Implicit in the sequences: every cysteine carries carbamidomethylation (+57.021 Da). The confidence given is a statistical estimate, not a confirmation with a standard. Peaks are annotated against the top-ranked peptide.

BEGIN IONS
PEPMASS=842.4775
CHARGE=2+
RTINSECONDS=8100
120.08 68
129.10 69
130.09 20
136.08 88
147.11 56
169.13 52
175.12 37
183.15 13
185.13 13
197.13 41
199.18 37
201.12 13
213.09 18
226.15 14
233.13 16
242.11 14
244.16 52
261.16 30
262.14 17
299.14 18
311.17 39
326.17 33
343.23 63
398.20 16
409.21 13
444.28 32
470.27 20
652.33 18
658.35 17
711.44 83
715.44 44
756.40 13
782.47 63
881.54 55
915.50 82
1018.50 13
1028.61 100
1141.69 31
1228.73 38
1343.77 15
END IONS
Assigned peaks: 147.11 (y1); 343.23 (y3); 444.28 (y4); 711.44 (y7); 782.47 (y8); 881.54 (y9); 1028.61 (y10); 1141.69 (y11); 1228.73 (y12); 242.11 (b3); 129.10 (y1-H2O); 130.09 (y1-NH3); 169.13 (int(PV-CO)); 197.13 (int(PV)); 201.12 (int(SL)); 311.17 (int(PVN)); 398.20 (int(SPVN)); 120.08 (imm(F))
Shortlist: {"GSPVNSLFVAPAVTPVK as its M+1 isotope": "85%", "another sequence or form": "15%"}
Modifications: none
Explained intensity: 58%
Order taken from the database: G1-P3, V4-N5, P11-V13, P15-V16

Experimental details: The sample was obtained from Homo sapiens. Experimental condition: material: conditioned medium (secretome); treatment: hypoxia (1% oxygen); time: 24 h; medium: serum-free DMEM; method: SILAC (heavy R10/K8 and light R0/K0, mixed 1:1); silac mix: bone tropic light, parental heavy. The protease used was trypsin. Tandem mass spectra were obtained by HCD.